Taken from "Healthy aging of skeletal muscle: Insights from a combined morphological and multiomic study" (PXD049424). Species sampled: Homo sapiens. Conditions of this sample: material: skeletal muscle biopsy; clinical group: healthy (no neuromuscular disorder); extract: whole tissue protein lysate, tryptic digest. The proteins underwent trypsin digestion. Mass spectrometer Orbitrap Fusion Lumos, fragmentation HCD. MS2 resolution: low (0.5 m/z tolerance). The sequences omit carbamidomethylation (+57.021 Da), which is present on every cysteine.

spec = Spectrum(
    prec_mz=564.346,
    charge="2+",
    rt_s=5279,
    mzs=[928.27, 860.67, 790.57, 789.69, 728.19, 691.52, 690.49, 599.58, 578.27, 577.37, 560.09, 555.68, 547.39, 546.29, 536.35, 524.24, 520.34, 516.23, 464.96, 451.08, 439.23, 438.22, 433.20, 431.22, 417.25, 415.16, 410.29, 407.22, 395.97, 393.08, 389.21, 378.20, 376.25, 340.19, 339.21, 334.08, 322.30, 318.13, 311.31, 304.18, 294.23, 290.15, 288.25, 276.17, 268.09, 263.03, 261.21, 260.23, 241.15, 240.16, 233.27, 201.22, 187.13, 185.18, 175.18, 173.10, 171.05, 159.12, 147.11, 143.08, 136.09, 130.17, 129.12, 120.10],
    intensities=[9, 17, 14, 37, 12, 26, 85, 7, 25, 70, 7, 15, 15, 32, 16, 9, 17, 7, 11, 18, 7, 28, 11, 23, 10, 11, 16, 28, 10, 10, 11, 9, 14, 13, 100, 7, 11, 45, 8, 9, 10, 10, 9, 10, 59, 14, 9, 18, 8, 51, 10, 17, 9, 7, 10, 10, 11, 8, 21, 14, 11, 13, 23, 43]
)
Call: D[Dehydrated]GIAVIGIFLK
Posterior probability: 70%
Also possible: D[Dehydrated]GLAVLGIFLK (prob. 5%)
Leucine and isoleucine cannot be told apart here.
Precursor neutral mass: 1126.677 Da
Matched peaks for the first candidate:
| m/z | ion |
|---|---|
| 147.11 | y1 |
| 260.23 | y2 |
| 407.22 | y3 |
| 520.34 | y4 |
| 577.37 | y5 |
| 690.49 | y6 |
| 789.69 | y7 |
| 860.67 | y8 |
| 516.23 | y10(2+) |
| 268.09 | b3 |
| 339.21 | b4 |
| 438.22 | b5 |
| 129.12 | y1-H2O |
| 240.16 | a3 |
| 120.10 | Imm-F |
| 439.23 | b5 isotope |
| 578.27 | y5 isotope |
| 691.52 | y6 isotope |
| 790.57 | y7 isotope |